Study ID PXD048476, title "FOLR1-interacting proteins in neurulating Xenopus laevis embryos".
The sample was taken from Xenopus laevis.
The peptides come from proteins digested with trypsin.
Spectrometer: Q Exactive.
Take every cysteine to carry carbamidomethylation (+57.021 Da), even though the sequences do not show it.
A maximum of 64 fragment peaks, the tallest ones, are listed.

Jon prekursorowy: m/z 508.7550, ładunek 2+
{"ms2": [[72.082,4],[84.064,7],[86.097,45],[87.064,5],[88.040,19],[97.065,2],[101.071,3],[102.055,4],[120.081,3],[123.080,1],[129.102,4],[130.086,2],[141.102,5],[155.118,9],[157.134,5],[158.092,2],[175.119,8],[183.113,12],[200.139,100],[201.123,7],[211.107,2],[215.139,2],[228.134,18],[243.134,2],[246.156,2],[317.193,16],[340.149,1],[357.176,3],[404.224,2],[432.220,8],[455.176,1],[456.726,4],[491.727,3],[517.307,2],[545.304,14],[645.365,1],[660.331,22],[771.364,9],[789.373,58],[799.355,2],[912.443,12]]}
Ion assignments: 175.12 y1 +R; 246.16 y2 +A; 317.19 y3 +A; 432.22 y4 +D; 545.30 y5 +L; 660.33 y6 +D; 789.37 y7 +E; 228.13 b2 +NI; 357.18 b3 +E; 158.09 y1-NH3; 211.11 b2-NH3; 340.15 b3-NH3; 455.18 b4-NH3; 200.14 a2; 215.14 int(IE-CO); 243.13 int(IE); 86.10 L/I immonium; 88.04 D immonium; 102.06 E immonium
Possible identities: {"NIEDLDAAR": "99%"}
Mass error: +2.0 ppm
Bond coverage: 7 of 8
From protein: Vitellogenin-A1 (LOC108714181, A0A1L8GLM1)
Position in protein: 921-929
Protein's organism: Xenopus laevis
Order not fixed by the main ion series: N1-I2